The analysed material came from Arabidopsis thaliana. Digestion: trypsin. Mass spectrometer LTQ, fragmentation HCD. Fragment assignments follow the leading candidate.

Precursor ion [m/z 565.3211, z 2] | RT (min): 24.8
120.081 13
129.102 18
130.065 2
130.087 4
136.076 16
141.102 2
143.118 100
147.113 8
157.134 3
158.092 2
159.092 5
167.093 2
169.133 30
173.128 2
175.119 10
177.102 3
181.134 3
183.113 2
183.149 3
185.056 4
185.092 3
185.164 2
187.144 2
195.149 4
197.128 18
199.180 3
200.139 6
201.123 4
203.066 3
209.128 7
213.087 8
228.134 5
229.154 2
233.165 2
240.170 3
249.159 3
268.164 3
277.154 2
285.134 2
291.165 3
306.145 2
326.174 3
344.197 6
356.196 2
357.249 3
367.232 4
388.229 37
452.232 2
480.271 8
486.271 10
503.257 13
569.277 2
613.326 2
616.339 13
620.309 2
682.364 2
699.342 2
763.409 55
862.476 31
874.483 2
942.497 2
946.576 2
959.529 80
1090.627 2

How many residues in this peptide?
It has 10 residues.

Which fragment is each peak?
| m/z | ion |
|---|---|
| 175.12 | y1 +R |
| 388.23 | y4 +GGV |
| 503.26 | y5 +D |
| 616.34 | y6 +L |
| 763.41 | y7 +F |
| 862.48 | y8 +V |
| 959.53 | y9 +P |
| 480.27 | y9 2+ |
| 268.16 | b2 +(+57.02)-IP |
| 367.23 | b3 +V |
| 158.09 | y1-NH3 |
| 942.50 | y9-NH3 |
| 143.12 | a1 |
| 240.17 | a2 |
| 169.13 | int(PV-CO) |
| 197.13 | int(PV) |
| 344.20 | int(PVF) |
| 120.08 | immonium F |

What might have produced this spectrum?
(+57.02)-IPVFLDGGVR (fairly high)

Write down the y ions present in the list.
y1, y4, y5, y6, y7, y8 and y9.